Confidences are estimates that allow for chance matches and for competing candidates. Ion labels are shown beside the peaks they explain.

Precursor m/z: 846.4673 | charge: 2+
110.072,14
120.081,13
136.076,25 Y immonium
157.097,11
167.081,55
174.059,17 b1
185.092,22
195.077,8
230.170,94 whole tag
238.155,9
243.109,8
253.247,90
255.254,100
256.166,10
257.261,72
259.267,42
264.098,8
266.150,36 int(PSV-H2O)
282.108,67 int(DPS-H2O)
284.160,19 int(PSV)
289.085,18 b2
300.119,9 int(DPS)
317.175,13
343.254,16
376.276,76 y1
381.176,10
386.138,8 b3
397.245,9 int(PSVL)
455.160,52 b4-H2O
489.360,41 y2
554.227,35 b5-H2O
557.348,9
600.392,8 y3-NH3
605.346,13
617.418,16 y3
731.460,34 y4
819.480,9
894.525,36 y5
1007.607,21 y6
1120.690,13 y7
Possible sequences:
* (ac)-MDPSVLLYNQLK(tmt) | confident, 99%
Precursor mass error: +2.0 ppm
Matched intensity: 54%
Backbone bonds with an ion: 10 of 11
Protein: 2-dehydro-3-deoxyphosphooctonate aldolase (KDSA, O50044)
Taxon: Pisum sativum
Measured neutral mass: 1690.920 Da
Residues whose order the peaks leave open: S4-V5

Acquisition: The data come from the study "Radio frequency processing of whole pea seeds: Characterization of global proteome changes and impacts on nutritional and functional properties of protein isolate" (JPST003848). Sample from Lathyrus oleraceus subsp. oleraceus. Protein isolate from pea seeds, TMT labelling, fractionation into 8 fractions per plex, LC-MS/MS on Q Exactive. Conditions of this sample: material: seed protein isolate. Peptides were generated by digestion with trypsin. Spectrometer: Q Exactive.